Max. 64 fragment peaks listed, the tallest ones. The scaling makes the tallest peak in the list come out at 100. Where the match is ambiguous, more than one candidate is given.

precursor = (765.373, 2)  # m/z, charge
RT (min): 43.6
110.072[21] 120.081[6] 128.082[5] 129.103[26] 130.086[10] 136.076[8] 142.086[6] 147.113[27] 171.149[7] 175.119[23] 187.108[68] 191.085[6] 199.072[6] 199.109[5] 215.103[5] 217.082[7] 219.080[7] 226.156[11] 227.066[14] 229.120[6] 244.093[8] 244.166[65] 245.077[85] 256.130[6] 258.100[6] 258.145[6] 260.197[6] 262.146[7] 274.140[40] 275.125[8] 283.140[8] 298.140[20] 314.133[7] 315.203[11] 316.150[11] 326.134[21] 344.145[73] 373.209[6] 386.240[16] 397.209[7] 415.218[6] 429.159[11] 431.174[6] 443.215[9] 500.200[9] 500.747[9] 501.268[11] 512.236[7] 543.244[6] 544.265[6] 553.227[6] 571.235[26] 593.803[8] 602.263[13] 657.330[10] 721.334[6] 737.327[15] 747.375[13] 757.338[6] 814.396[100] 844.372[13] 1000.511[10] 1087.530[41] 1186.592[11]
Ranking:
1) EDVVSK[+58.0055]PTDDAAPK, 0.75
Marked peaks: 129.103 = y1-H2O, 130.086 = y1-NH3, 147.113 = y1, 187.108 = VS internal, 199.109 = PT internal, 215.103 = DV internal, 217.082 = a2, 226.156 = y2-H2O, 227.066 = b2-H2O, 244.166 = y2, 245.077 = b2, 256.130 = SK[+58.0055]-H2O internal, 274.140 = SK[+58.0055] internal, 314.133 = PTD internal, 315.203 = y3, 316.150 = a3, 326.134 = b3-H2O, 344.145 = b3, 373.209 = VSK[+58.0055] internal, 386.240 = y4, 415.218 = a4, 429.159 = PTDD internal, 443.215 = b4, 500.200 = PTDDA internal, 500.747 = y9 2+, 501.268 = y5, 512.236 = b5-H2O, 544.265 = y10 2+, 571.235 = PTDDAA internal, 593.803 = y11 2+, 814.396 = y8, 1087.530 = y10, 1186.592 = y11

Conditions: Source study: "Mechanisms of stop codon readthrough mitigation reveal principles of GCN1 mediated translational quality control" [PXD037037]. Organisms in this study: Caenorhabditis elegans and Homo sapiens. Enzymatic digestion was performed using trypsin. Acquisition details: instrument Q Exactive HF, fragmentation HCD.